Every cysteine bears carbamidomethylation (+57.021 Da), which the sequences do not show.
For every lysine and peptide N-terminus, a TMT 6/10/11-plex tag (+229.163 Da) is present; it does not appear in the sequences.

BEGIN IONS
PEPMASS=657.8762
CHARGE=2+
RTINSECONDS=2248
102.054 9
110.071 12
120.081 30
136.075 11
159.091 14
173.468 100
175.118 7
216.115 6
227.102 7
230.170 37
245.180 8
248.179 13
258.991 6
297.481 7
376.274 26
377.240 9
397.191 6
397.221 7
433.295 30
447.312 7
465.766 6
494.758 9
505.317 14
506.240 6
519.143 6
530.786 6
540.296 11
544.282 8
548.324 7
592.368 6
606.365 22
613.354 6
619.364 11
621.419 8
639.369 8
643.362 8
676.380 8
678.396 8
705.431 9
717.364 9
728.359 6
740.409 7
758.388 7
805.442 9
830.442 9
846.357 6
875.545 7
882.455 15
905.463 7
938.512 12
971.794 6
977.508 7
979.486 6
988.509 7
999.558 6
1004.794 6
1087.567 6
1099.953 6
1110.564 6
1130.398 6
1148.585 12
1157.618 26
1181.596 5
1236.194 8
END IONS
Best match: FYVQDGK [confident]
Molecular formula: C56[13C]8H97N11[15N]2O16; Precursor mass error: -0.5 ppm; Explained intensity: 28%; Cleavages seen: 6 of 6; Protein: Glucanase (CTHT_0031000, G0S477); Protein's organism: Chaetomium thermophilum; Observed mass: 1313.738 Da; Stretches of unproven order: none
Ions assigned: 230.170 [tag ion], 120.081 [imm F], 433.295 [y2], 376.274 [y1], 882.455 [b5], 938.512 [y6], 540.296 [b2], 136.075 [imm Y], 377.240 [b1], 639.369 [b3], 676.380 [y4], 548.324 [y3]

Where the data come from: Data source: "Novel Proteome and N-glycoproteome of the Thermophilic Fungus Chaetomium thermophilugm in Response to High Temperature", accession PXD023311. The analysed material came from Thermochaetoides thermophila. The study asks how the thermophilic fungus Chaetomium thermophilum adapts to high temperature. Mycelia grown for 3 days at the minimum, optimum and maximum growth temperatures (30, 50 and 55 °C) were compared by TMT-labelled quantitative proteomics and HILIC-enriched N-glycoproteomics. Recorded for this sample: strain: CGMCC 3.17990; material: mycelium; medium: CCM medium; time: 3 days growth; temperature: 30, 50 and 55 °C mixed in one TMT set; fraction: 9. The digestion used trypsin. Peptides were fragmented with HCD and the spectra were recorded on Q Exactive Plus.